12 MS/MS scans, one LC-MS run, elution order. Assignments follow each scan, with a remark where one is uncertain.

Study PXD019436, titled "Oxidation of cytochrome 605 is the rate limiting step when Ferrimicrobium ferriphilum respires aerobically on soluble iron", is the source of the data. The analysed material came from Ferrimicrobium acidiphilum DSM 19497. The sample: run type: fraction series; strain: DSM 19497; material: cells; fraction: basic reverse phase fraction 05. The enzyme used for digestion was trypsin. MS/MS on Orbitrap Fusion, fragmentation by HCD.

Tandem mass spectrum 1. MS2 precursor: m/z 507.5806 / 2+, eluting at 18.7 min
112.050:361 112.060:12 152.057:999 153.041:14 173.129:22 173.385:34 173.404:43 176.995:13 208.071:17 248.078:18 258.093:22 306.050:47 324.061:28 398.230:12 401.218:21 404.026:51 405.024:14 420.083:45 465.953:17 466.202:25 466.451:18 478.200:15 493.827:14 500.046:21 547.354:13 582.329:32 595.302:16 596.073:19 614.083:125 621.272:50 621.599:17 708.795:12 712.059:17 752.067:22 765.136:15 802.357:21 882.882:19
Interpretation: not identified

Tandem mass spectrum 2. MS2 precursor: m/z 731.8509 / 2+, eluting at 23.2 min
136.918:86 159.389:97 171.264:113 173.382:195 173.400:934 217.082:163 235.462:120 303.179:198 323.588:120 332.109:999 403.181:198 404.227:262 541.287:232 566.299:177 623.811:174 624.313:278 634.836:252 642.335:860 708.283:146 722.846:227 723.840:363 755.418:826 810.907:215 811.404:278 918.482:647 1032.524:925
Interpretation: TDDVNYLTHTQR [99%]
Matched intensity: 64%
Peak labels:
136.918 86 unknown
159.389 97 unknown
171.264 113 unknown
173.382 195 unknown
173.400 934 unknown
217.082 163 b2
235.462 120 unknown
303.179 198 y2
323.588 120 unknown
332.109 999 b3
403.181 198 unknown
404.227 262 y3
541.287 232 y4
566.299 177 y9++
623.811 174 y10++
624.313 278 unknown
634.836 252 unknown
642.335 860 y5
708.283 146 b6
722.846 227 parent-H2O++
723.840 363 unknown
755.418 826 y6
810.907 215 unknown
811.404 278 unknown
918.482 647 y7
1032.524 925 y8

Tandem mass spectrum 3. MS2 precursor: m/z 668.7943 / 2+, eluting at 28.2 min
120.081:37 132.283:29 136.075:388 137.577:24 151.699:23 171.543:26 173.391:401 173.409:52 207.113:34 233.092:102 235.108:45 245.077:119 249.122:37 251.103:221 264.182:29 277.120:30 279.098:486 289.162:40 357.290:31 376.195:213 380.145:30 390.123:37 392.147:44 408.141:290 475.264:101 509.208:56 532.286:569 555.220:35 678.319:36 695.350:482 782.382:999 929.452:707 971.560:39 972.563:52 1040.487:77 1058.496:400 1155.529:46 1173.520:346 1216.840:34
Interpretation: YDEFSYGVSNR [99%]
Matched intensity: 85%
Peak labels:
120.081 37 imm(F)
132.283 29 unknown
136.075 388 imm(Y)
137.577 24 unknown
151.699 23 unknown
171.543 26 unknown
173.391 401 unknown
173.409 52 unknown
207.113 34 int(FS-CO)
233.092 102 unknown
235.108 45 int(FS)
245.077 119 int(DE)
249.122 37 int(EF-CO)
251.103 221 a2
264.182 29 unknown
277.120 30 int(EF)
279.098 486 b2
289.162 40 y2
357.290 31 unknown
376.195 213 y3
380.145 30 a3
390.123 37 unknown
392.147 44 int(DEF)
408.141 290 b3
475.264 101 y4
509.208 56 unknown
532.286 569 y5
555.220 35 unknown
678.319 36 y6-NH3
695.350 482 y6
782.382 999 y7
929.452 707 y8
971.560 39 unknown
972.563 52 unknown
1040.487 77 y9-H2O
1058.496 400 y9
1155.529 46 unknown
1173.520 346 y10
1216.840 34 unknown

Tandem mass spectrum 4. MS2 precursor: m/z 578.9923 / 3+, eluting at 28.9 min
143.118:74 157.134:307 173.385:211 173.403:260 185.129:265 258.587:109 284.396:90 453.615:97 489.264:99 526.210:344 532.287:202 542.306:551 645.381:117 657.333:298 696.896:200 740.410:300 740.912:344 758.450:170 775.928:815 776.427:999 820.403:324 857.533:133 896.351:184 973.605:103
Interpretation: ALASGAGNHVVLLGAATGR [90%]
Matched intensity: 60%
Peak labels:
143.118 74 unknown
157.134 307 a2
173.385 211 unknown
173.403 260 unknown
185.129 265 b2
258.587 109 unknown
284.396 90 unknown
453.615 97 unknown
489.264 99 b11++
526.210 344 unknown
532.287 202 y6
542.306 551 unknown
645.381 117 y7
657.333 298 unknown
696.896 200 y15++
740.410 300 y16++
740.912 344 y16++ isotope
758.450 170 y8
775.928 815 y17++
776.427 999 y17++ isotope
820.403 324 unknown
857.533 133 y9
896.351 184 unknown
973.605 103 unknown

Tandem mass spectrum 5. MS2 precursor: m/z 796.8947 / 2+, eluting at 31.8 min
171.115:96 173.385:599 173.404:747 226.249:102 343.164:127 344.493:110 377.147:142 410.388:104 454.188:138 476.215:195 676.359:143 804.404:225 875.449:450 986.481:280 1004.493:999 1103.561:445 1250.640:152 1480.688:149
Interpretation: no confident match

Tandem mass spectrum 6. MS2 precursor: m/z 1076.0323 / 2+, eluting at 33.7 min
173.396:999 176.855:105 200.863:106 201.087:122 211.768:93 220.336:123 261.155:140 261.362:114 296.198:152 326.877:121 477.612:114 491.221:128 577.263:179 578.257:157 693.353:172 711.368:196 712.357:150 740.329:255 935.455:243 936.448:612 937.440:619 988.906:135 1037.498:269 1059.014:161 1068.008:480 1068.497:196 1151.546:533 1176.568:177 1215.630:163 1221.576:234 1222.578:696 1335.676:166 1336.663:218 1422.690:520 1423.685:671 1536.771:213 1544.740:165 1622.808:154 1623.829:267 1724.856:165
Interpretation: no confident match

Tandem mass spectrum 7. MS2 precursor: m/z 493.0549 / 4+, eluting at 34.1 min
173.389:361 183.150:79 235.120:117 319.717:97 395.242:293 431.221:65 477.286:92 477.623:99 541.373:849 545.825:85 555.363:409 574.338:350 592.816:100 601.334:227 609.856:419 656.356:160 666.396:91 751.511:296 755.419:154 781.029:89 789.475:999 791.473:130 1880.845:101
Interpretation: KLISVPLAGSTIPHPIIGR [90%]
Matched intensity: 71%
Peak labels:
173.389 361 unknown
183.150 79 unknown
235.120 117 int(PH)
319.717 97 b6++
395.242 293 y7++
431.221 65 unknown
477.286 92 unknown
477.623 99 unknown
541.373 849 b5
545.825 85 y10++
555.363 409 y5
574.338 350 y11++
592.816 100 unknown
601.334 227 unknown
609.856 419 y12++
656.356 160 unknown
666.396 91 y13++
751.511 296 b7
755.419 154 unknown
781.029 89 unknown
789.475 999 y7
791.473 130 unknown
1880.845 101 unknown

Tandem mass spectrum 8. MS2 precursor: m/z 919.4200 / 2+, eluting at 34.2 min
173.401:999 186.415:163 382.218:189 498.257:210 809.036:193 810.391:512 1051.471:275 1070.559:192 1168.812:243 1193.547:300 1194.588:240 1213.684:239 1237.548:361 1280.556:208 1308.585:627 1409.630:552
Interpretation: SMPLTADAESEMLASER [90%]
Matched intensity: 41%
Peak labels:
173.401 999 unknown
186.415 163 unknown
382.218 189 unknown
498.257 210 int(PLTAD)
809.036 193 unknown
810.391 512 y15++
1051.471 275 unknown
1070.559 192 unknown
1168.812 243 unknown
1193.547 300 unknown
1194.588 240 unknown
1213.684 239 unknown
1237.548 361 y11
1280.556 208 unknown
1308.585 627 y12
1409.630 552 y13

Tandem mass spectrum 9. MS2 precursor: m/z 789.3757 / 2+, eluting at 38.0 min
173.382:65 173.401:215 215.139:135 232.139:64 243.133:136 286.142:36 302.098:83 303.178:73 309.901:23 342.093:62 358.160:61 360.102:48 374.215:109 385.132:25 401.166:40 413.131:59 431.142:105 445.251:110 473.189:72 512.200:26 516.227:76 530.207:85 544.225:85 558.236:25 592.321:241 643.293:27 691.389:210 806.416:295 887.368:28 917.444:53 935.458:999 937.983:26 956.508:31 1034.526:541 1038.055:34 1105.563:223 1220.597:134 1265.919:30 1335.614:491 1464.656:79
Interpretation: unknown

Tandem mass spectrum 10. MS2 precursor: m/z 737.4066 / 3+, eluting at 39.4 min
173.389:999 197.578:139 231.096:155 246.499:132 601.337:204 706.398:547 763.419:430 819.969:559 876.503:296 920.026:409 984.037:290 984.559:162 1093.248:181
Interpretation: ETLDRLAHLLSSKLVETLDG [60%]; alternatively something unlisted [40%]
Peak labels:
173.389 999 unknown
197.578 139 unknown
231.096 155 b2
246.499 132 unknown
601.337 204 unknown
706.398 547 y13++
763.419 430 unknown
819.969 559 unknown
876.503 296 y16++
920.026 409 unknown
984.037 290 unknown
984.559 162 unknown
1093.248 181 unknown

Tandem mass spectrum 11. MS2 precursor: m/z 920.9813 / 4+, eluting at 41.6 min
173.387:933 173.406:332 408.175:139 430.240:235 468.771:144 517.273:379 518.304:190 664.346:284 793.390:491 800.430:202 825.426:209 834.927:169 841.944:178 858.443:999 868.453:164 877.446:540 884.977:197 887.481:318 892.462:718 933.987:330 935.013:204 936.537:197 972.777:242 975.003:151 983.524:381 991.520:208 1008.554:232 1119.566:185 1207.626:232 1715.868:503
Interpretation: GRPVASPSLAVSSTGEWALVPLAGGNSQVVEFSPTGR [90%]
Matched intensity: 65%
Peak labels:
173.387 933 unknown
173.406 332 unknown
408.175 139 unknown
430.240 235 y4
468.771 144 b10++
517.273 379 y5
518.304 190 b11++
664.346 284 y6
793.390 491 y7
800.430 202 unknown
825.426 209 unknown
834.927 169 unknown
841.944 178 b17++
858.443 999 y17++
868.453 164 b18-H2O++
877.446 540 b18++
884.977 197 unknown
887.481 318 unknown
892.462 718 y8
933.987 330 b19++
935.013 204 unknown
936.537 197 b10
972.777 242 unknown
975.003 151 b20-NH3++
983.524 381 b20++
991.520 208 y9
1008.554 232 unknown
1119.566 185 y10
1207.626 232 unknown
1715.868 503 y17

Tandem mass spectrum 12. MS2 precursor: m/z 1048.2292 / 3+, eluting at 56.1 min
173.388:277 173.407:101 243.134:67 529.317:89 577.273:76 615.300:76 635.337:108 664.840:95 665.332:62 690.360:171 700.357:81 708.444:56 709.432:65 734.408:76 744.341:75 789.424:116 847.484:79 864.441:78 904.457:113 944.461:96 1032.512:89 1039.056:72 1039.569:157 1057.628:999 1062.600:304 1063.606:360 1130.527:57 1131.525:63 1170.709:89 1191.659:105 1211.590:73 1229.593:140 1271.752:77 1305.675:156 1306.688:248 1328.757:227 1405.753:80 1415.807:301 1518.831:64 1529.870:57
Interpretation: IELDSADSIADVVASQLSGTIPIIVSSGSLGK [90%]
Matched intensity: 44%
Peak labels:
173.388 277 unknown
173.407 101 unknown
243.134 67 b2
529.317 89 y11++
577.273 76 unknown
615.300 76 unknown
635.337 108 y7
664.840 95 unknown
665.332 62 unknown
690.360 171 unknown
700.357 81 unknown
708.444 56 unknown
709.432 65 unknown
734.408 76 y8
744.341 75 b7
789.424 116 unknown
847.484 79 y9
864.441 78 unknown
904.457 113 unknown
944.461 96 b9
1032.512 89 unknown
1039.056 72 unknown
1039.569 157 unknown
1057.628 999 y11
1062.600 304 unknown
1063.606 360 unknown
1130.527 57 b11
1131.525 63 b11 isotope
1170.709 89 y12
1191.659 105 y25-NH3++
1211.590 73 b12-H2O
1229.593 140 b12
1271.752 77 y13
1305.675 156 unknown
1306.688 248 unknown
1328.757 227 unknown
1405.753 80 unknown
1415.807 301 y15
1518.831 64 unknown
1529.870 57 unknown